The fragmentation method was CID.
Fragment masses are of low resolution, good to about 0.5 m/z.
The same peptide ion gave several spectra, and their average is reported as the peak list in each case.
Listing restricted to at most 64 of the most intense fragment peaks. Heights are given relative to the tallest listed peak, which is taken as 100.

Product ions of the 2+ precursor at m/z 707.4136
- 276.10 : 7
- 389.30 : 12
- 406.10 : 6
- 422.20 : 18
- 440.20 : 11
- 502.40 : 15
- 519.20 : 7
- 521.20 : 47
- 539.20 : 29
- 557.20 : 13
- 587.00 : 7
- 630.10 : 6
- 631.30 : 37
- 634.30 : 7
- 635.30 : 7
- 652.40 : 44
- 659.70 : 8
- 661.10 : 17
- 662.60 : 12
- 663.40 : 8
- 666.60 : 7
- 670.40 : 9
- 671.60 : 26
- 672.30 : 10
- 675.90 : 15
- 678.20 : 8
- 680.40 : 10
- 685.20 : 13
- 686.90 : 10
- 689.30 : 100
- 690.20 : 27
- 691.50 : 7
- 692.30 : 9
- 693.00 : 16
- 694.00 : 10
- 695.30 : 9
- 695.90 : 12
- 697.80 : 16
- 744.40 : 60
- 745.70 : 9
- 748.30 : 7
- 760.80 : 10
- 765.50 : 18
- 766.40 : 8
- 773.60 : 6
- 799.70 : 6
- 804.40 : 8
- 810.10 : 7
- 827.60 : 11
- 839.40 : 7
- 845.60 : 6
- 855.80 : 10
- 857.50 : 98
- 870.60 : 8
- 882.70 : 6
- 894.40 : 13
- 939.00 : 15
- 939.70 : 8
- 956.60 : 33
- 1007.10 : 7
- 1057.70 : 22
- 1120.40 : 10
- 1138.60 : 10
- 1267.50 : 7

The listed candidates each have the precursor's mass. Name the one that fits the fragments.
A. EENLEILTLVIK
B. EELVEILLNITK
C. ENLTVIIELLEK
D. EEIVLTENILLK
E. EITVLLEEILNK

Answer: C
For the b and y ions, the match counts are 4 for A, 2 for B, 12 for C, 2 for D and 2 for E.

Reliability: 0.99
Explained peaks: y7 at 857.50, y6 at 744.40, b6-H2O at 652.40, y5 at 631.30, y8 at 956.60, b5-H2O at 539.20, y9 at 1057.70, b7-H2O at 765.50, y4 at 502.40, b8-H2O at 894.40, b5 at 557.20, y3 at 389.30, b4-H2O at 440.20, b10 at 1138.60, b6 at 670.40, y8-NH3 at 939.70, y2 at 276.10, y7-H2O at 839.40